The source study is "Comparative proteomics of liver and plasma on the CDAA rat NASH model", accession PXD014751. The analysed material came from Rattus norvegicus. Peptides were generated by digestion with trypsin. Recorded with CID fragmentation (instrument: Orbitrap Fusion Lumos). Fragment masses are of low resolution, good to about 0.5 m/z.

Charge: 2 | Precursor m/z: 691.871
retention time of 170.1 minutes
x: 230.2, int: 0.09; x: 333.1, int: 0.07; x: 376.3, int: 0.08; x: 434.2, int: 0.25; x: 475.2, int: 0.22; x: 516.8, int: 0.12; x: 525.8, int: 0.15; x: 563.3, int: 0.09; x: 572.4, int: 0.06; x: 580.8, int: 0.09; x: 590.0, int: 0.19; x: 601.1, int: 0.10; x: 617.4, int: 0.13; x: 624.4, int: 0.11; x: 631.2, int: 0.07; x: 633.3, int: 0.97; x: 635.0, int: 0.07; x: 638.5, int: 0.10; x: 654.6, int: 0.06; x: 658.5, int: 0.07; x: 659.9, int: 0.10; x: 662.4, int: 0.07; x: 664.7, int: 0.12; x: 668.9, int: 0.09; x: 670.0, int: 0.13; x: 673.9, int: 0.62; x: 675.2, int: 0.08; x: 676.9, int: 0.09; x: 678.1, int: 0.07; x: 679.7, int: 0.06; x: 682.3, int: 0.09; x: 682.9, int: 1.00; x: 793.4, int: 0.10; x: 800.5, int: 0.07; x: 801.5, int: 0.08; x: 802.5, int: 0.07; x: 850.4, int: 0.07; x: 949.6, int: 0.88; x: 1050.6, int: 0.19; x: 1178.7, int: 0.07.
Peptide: [TMT6plex]-YASLEGVTQSV
Confidence in the match: 99%
Also possible: none
Modifications: a TMT 6/10/11-plex tag on the N-terminus
Molecular formula: C58[13C]4H100N13[15N]O21
Intensity explained: 38%
Termini: one end was not made by the enzyme
Residues the ladder does not order: Y1-E5, S10-V11
Fragment annotation:
- y3, 333.1
- y4, 434.2
- y6-H2O, 572.4
- precursor-H2O^2, 682.9
- b5, 793.4
- b6, 850.4
- b7, 949.6
- b8, 1050.6
- b9, 1178.7